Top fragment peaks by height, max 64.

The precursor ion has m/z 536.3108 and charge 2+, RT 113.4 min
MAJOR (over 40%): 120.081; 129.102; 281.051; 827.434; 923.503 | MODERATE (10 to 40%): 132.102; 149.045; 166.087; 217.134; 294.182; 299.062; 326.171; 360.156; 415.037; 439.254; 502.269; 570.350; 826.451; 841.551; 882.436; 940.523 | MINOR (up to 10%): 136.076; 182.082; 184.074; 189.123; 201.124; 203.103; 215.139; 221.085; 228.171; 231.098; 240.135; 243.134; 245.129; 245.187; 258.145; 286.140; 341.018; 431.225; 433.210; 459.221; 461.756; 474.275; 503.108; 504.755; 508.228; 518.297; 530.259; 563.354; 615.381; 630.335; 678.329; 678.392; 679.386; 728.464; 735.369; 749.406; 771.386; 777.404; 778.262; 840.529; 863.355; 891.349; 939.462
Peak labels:
mz,ion
132.102,y1+
245.187,y2+
570.350,y5+
258.145,b2+
502.269,b4+
827.434,b7+
940.523,b8+
240.135,b2-H2O+
461.756,b8-H2O++
474.275,a4+
326.171,int PLD
439.254,int IPLD
Suggested sequence: KEMIPLDLL
Confidence: 0.99
Alternative assignments: nothing close
Elemental formula: C49H86N10O14S | Intensity explained: 23% | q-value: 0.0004 | Stretches of unproven order: K1-E2, M3-I4, P5-D7

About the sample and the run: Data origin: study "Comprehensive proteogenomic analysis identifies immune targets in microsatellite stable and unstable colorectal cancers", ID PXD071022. The biological material was derived from Homo sapiens. Experimental condition: material: primary tumor tissue (large intestine); clinical group: colorectal adenocarcinoma; extract: HLA class I peptides (W6/32 immunoprecipitation). Protease treatment was omitted before the peptides were measured. Analysis was carried out on Orbitrap Ascend.